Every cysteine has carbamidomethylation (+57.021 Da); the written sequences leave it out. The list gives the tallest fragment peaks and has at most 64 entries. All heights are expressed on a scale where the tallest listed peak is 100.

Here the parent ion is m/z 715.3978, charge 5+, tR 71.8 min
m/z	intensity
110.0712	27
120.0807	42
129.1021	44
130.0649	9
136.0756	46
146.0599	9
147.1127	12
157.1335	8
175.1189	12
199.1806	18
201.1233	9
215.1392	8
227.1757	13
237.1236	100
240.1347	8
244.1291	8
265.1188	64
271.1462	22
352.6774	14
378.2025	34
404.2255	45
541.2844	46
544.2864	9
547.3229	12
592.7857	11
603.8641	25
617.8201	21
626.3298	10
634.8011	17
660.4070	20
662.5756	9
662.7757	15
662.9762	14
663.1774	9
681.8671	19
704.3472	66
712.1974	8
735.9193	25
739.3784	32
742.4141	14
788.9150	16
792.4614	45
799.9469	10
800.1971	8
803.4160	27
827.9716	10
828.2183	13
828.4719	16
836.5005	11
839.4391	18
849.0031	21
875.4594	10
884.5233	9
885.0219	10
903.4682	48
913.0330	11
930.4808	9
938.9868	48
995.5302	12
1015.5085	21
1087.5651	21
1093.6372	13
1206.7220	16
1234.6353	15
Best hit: TYLLEKPLRADVALIAGATVDKFGNIVYHGATR, probability 99%
Modifications: none; Elemental formula: C163H262N44O46; Calculated monoisotopic mass: 3571.9515 Da; Bonds covered: 18 of 32; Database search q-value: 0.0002; Precursor neutral mass: 3571.953 Da; Order taken from the database: T1-Y2, L4-A13, G24-I26, G30-T32
Peaks accounted for:
110.0712	27	imm. H
120.0807	42	imm. F
129.1021	44	none
130.0649	9	none
136.0756	46	imm. Y
146.0599	9	none
147.1127	12	none
157.1335	8	none
175.1189	12	y1
199.1806	18	int LL-CO
201.1233	9	int TV
215.1392	8	none
227.1757	13	int LL
237.1236	100	a2
240.1347	8	none
244.1291	8	int DK
265.1188	64	b2
271.1462	22	y5^2
352.6774	14	y6^2
378.2025	34	b3
404.2255	45	y4
541.2844	46	y5
544.2864	9	y10^2
547.3229	12	none
592.7857	11	none
603.8641	25	none
617.8201	21	y11^2
626.3298	10	y18^3
634.8011	17	none
660.4070	20	none
662.5756	9	y31^5
662.7757	15	y31^5 13C
662.9762	14	y31^5 13C2
663.1774	9	y31^5 13C3
681.8671	19	y12^2
704.3472	66	y6
712.1974	8	none
735.9193	25	b13^2
739.3784	32	y13^2
742.4141	14	none
788.9150	16	y14^2
792.4614	45	b14^2
799.9469	10	none
800.1971	8	none
803.4160	27	y7
827.9716	10	none
828.2183	13	none
828.4719	16	none
836.5005	11	none
839.4391	18	y15^2
849.0031	21	b15^2
875.4594	10	none
884.5233	9	b16^2
885.0219	10	b16^2 13C
903.4682	48	y17^2
913.0330	11	b17^2
930.4808	9	y18-NH3^2
938.9868	48	y18^2
995.5302	12	y19^2
1015.5085	21	none
1087.5651	21	y10
1093.6372	13	none
1206.7220	16	none
1234.6353	15	y11

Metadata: The digest was prepared with trypsin. MS instrument: Orbitrap Exploris 480 | fragmentation: HCD.